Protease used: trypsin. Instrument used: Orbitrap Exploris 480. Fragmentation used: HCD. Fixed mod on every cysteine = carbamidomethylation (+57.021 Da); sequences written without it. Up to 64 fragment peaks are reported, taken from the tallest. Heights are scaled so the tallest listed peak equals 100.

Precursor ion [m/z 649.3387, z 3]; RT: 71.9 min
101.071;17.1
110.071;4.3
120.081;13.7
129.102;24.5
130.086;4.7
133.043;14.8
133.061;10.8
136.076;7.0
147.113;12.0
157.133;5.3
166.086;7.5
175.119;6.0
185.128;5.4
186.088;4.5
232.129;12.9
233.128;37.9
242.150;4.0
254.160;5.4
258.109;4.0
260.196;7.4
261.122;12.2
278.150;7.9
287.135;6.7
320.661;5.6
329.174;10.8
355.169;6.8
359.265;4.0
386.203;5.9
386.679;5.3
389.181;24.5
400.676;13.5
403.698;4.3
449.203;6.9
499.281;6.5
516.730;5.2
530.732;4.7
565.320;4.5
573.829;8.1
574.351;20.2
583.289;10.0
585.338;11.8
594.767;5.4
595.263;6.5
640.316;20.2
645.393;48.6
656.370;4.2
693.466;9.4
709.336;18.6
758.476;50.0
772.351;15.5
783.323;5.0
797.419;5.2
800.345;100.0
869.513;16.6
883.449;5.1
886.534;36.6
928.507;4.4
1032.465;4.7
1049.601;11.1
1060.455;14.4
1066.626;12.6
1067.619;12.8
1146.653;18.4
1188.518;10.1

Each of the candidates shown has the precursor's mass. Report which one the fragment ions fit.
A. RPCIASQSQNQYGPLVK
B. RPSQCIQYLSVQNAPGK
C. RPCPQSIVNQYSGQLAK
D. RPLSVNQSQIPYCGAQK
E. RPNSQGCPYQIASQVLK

E - RPNSQGCPYQIASQVLK. The b and y ions that match come to 3 for A, 2 for B, 2 for C, 3 for D and 21 for E.

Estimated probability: 99%
Ion assignments: 101.071 is imm. Q, 129.102 is y1-H2O, 130.086 is y1-NH3, 133.043 is imm. C(cam), 136.076 is imm. Y, 147.113 is y1, 157.133 is int IA-CO, 185.128 is int IA, 186.088 is int QG, 233.128 is int PY-CO, 242.150 is int QI, 254.160 is b2, 260.196 is y2, 261.122 is int PY, 287.135 is int ASQ, 320.661 is b6++, 359.265 is y3, 386.203 is int ASQV, 389.181 is int PYQ, 400.676 is b7++, 449.203 is b8++, 530.732 is b9++, 565.320 is y10-NH3++, 573.829 is y10++, 574.351 is y5, 583.289 is b5, 594.767 is b10++, 595.263 is b10++ isotope, 640.316 is b6, 645.393 is y6, 758.476 is y7, 772.351 is a7, 783.323 is b7-NH3, 800.345 is b7, 869.513 is y8-NH3, 886.534 is y8, 1032.465 is a9, 1049.601 is y9, 1060.455 is b9, 1146.653 is y10, 1188.518 is b10